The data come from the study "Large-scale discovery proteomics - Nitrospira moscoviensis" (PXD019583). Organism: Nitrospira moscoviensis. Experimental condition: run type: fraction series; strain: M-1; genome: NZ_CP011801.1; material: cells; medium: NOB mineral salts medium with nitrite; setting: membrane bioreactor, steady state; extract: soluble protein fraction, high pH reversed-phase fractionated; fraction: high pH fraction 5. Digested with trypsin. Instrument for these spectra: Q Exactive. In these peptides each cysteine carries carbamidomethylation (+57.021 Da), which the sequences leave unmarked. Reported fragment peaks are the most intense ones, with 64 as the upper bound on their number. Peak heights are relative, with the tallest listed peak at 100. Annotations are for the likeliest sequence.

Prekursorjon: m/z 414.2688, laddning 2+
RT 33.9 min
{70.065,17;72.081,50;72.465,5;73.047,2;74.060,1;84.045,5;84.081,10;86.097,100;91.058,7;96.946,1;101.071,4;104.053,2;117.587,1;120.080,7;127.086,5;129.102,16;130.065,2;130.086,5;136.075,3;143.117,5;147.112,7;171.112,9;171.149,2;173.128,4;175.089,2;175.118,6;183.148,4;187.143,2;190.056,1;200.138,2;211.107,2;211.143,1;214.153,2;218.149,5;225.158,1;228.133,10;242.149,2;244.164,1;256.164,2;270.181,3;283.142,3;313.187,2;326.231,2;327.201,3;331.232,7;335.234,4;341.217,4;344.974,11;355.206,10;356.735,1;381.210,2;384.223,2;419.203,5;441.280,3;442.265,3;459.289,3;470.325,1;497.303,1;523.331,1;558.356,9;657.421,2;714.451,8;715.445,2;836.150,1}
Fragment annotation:
ion	m/z
y(1) +K	147.112
y(2) +A	218.149
y(3) +L	331.232
y(4) +Q	459.289
y(5) +V	558.356
y(6) +V	657.421
y(7) +G	714.451
b(2) +LG	171.112
b(3) +V	270.181
b(5) +VQ	497.303
y(1)-H2O	129.102
y(1)-NH3	130.086
y(2)-H2O	200.138
y(4)-H2O	441.280
y(4)-NH3	442.265
a(2)	143.117
internal-QL-CO	214.153
internal-VQ	228.133
internal-QL	242.149
internal-GVV	256.164
internal-QLA	313.187
internal-VVQ	327.201
internal-VQL	341.217
internal-GVVQ	384.223
Imm-V	72.081
Imm-Q-NH3	84.045
Imm-K-NH3	84.081
Imm-L/I	86.097
Imm-Q	101.071
Candidate: LGVVQLAK
Probability correct: 99%
PTMs: none
Theoretical neutral mass: 826.5276 Da
Intensity explained: 69%
Bonds covered: 7 of 7
Source protein: DUF374 domain-containing protein (NITMOv2_3531, A0A0K2GG50)
Neutral mass: 826.523 Da
Residues the ladder does not order: none